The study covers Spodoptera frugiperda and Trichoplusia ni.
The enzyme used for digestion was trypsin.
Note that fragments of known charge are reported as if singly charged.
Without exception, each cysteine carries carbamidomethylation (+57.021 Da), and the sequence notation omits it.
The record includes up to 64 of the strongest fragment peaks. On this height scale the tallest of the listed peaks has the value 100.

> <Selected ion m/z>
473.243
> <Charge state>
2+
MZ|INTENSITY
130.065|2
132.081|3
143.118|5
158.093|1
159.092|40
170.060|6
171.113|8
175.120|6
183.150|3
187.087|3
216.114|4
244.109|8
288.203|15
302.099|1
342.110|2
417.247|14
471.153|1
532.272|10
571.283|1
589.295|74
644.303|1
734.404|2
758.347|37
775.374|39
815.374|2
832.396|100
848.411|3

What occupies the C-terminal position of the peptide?
Arginine [R].

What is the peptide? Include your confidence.
1. LGWGDELR | 0.99

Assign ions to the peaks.
143.12 a2+
158.09 y1-NH3+
159.09 imm. W
171.11 b2+
175.12 y1+
216.11 GW-CO internal
244.11 GW internal
288.20 y2+
302.10 GDE internal
417.25 y3+
532.27 y4+
571.28 y5-H2O+
589.30 y5+
758.35 y6-NH3+
775.37 y6+
815.37 y7-NH3+
832.40 y7+

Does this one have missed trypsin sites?
None.

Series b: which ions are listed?
b2.